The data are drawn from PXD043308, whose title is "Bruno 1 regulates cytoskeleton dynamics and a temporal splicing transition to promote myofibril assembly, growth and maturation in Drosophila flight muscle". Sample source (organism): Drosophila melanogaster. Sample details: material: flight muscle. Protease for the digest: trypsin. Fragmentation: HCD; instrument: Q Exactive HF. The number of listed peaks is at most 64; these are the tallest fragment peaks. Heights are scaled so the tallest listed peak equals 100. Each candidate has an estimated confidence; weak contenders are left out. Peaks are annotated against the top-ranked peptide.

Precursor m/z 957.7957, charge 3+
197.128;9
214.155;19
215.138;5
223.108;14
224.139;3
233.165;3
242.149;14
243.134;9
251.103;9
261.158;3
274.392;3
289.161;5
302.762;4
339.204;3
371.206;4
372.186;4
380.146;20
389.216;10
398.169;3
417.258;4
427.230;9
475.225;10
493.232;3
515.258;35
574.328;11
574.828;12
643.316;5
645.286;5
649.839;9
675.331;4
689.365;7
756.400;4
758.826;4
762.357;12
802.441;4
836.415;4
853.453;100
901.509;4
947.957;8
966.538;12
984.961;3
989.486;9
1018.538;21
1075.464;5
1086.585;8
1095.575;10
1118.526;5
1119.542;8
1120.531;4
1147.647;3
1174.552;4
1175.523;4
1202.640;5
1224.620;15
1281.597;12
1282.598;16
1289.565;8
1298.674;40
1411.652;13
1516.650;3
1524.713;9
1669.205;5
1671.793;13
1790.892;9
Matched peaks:
- y7, 853.453
- y4, 515.258
- b3, 380.146
- y10, 1224.620
- y8, 966.538
- y9, 1095.575
- y7 2+, 427.230
- b11, 1289.565
- y2, 289.161
- y5, 643.316
- b11 2+, 645.286
- b9, 1075.464
- y6, 756.400
- b14-H2O 2+, 758.826
- b14-H2O, 1516.650
- internal PLQ, 339.204
Ranking:
1. TDYEIHTSQVDSSALEELPLQPENR 0.99
Calculated mass: 2870.3570 Da; Precursor mass error: +2.9 ppm; Explained intensity: 38%; Backbone bonds with an ion: 11 of 24; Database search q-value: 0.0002; Neutral mass: 2870.365 Da; Stretches of unproven order: T1-Y3, E4-Q9, V10-D11, S12-L15, P22-E23, N24-R25
Probable second peptide in the scan: QIFLEYENLSGNDIEK, charge 2, m/z 956.47; its peaks: b2 242.149, b3 389.216, y6 675.331, y9 989.486, y10 1118.526, y11 1281.597